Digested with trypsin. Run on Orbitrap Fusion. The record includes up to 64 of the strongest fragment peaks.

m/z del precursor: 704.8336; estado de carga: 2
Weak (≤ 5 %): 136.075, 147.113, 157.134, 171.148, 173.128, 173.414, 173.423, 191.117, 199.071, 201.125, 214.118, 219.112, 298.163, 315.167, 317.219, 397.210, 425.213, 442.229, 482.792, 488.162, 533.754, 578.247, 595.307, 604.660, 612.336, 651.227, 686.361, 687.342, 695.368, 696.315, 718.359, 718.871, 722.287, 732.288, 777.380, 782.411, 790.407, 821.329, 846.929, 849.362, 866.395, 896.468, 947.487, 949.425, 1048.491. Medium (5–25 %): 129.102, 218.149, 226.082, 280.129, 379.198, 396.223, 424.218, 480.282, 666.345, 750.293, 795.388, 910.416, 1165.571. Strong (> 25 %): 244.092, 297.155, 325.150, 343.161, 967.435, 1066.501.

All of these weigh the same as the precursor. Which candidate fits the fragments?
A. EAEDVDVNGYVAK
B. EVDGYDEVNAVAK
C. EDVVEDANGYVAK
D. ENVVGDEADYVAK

Select D (ENVVGDEADYVAK).

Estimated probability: 0.99
Annotation: 147.113 -> y1, 218.149 -> y2, 317.219 -> y3, 480.282 -> y4, 595.307 -> y5, 666.345 -> y6, 795.388 -> y7, 910.416 -> y8, 967.435 -> y9, 1066.501 -> y10, 533.754 -> y10^2, 1165.571 -> y11, 244.092 -> b2, 343.161 -> b3, 442.229 -> b4, 129.102 -> y1-18, 201.125 -> y2-17, 777.380 -> y7-18, 949.425 -> y9-18, 1048.491 -> y10-18, 226.082 -> b2-18, 325.150 -> b3-18, 424.218 -> b4-18, 315.167 -> a3, 696.315 -> precursor-17^2, 214.118 -> internal NV, 136.075 -> imm(Y)